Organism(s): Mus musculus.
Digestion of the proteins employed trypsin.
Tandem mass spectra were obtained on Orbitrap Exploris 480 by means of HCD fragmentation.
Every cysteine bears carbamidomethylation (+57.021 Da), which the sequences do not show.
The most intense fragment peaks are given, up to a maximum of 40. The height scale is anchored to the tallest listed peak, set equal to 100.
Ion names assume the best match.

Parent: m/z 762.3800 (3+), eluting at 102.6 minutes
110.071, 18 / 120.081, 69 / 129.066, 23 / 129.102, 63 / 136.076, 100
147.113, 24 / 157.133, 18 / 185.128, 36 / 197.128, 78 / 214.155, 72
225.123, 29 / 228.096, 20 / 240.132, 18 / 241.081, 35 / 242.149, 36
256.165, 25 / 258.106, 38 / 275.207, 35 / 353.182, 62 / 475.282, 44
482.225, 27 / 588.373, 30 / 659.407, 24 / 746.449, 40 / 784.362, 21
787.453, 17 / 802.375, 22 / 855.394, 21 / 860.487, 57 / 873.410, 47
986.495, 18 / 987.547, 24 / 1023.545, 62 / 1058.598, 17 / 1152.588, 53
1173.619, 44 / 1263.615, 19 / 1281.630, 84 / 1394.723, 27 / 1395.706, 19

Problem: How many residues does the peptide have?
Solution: The peptide has 20 residues.

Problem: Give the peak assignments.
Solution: immonium F 120.081, y(1)-H2O 129.102, immonium Y 136.076, y(1) 147.113, int AI-CO 157.133, int AI 185.128, a(2) 214.155, b(2)-NH3 225.123, b(2) 242.149, int ALA 256.165, int QE 258.106, y(2) 275.207, b(3)-NH3 353.182, y(4) 475.282, b(4)-NH3 482.225, y(5) 588.373, y(6) 659.407, b(7)-H2O 802.375, y(8) 860.487, b(8)-H2O 873.410, b(9)-H2O 986.495, y(9) 1023.545, y(10) 1152.588, y(11)-H2O 1263.615, y(11) 1281.630, y(12) 1394.723

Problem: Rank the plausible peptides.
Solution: QLQEFSSAIEEYNSALAEKK
Match probability: 99%
Could also be: none close

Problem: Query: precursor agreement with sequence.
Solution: Referenced to the computed m/z of 762.3814, the error is -1.8 ppm.

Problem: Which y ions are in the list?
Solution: y1, y2, y4, y5, y6, y8, y9, y10, y11 and y12.